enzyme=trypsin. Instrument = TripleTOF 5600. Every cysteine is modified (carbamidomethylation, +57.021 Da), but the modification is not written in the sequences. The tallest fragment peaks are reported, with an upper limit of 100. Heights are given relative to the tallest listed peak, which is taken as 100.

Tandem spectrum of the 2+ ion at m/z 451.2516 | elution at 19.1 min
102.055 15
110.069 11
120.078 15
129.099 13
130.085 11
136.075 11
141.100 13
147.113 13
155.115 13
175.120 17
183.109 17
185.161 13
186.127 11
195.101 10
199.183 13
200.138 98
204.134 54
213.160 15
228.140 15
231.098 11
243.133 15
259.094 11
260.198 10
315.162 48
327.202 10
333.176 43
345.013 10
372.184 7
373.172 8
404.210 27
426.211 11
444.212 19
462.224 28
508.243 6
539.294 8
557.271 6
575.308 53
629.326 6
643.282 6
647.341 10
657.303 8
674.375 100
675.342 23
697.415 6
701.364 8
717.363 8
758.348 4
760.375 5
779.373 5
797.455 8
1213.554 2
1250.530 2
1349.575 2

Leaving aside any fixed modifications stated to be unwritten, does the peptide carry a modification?
None to report.

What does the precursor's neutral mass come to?
The m/z less the proton mass (1.00728), all multiplied by 2, is 900.489 Da.

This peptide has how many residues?
8 residues long.

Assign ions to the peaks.
Imm-E at 102.055, y1-NH3+ at 130.085, y1+ at 147.113, a2+ at 200.138, y2+ at 204.134, int IV at 213.160, int EE-CO at 231.098, int LE at 243.133, int EE at 259.094, y3-H2O+ at 315.162, b3+ at 327.202, y3+ at 333.176, y4-H2O+ at 444.212, y5+ at 575.308, y6+ at 674.375

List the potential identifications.
1. NIVLEEGK (confident)

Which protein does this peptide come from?
ADF-H domain-containing protein (A0A5F9C8D3), residues 46 to 53.